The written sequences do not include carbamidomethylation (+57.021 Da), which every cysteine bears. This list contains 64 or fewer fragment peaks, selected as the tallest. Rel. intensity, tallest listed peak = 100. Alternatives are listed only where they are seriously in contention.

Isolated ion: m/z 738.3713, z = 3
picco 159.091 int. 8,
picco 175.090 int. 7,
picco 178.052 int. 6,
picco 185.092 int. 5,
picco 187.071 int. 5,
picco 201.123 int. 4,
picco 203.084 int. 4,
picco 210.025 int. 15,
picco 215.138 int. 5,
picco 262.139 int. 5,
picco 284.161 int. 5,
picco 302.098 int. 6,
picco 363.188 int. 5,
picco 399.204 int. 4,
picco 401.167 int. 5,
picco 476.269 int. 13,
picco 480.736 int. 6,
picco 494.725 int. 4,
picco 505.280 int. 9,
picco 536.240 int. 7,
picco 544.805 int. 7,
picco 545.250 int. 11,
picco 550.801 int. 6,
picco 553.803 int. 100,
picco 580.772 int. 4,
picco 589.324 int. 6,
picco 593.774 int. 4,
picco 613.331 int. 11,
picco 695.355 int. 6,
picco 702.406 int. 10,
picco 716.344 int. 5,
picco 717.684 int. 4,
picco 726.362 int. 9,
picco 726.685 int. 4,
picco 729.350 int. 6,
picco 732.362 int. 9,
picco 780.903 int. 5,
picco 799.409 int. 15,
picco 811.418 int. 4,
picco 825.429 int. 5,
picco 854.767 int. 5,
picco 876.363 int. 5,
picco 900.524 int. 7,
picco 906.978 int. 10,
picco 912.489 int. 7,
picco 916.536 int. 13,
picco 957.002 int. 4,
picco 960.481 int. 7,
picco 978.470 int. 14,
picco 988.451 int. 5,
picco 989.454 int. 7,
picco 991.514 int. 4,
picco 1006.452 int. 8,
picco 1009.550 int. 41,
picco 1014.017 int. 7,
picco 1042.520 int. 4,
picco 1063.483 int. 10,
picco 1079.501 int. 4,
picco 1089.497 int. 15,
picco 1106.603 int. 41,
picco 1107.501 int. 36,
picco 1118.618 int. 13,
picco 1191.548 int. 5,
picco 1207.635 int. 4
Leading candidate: Q[+0.9840]GDVYRQGTTPPIWHLTDK
Certainty: 0.98
Matched intensity: 65% | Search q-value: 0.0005 | Protein match: Double-stranded RNA-specific adenosine deaminase (ADAR, P55265) | Residues: 340-358 | Taxon: Homo sapiens | Order not fixed by the main ion series: R6-T9, D18-K19
Peak labels: y2 262.139, y3 363.188, y4 476.269, y5 613.331, y6 799.409, y7 912.489, y8 1009.550, y8^2 505.280, y9 1106.603, y9^2 553.803, y10 1207.635, y14^2 825.429, y15^2 906.978, y17^2 1014.017, y18^2 1042.520, y18^3 695.355, b2 187.071, b3 302.098, b4 401.167, b9 1006.452, b10 1107.501, y9-H2O^2 544.805, b9-H2O 988.451, b9-H2O^2 494.725, b10-H2O 1089.497, b10-H2O^2 545.250, b11-H2O^2 593.774, parent-H2O^3 732.362, internal LT 215.138, immonium W 159.091

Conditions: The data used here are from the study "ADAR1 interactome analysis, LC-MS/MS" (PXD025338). The specimen is from Homo sapiens. Sample conditions: strain: HEK-293T; material: cells. Digested with trypsin. MS instrument: Q Exactive | fragmentation: HCD.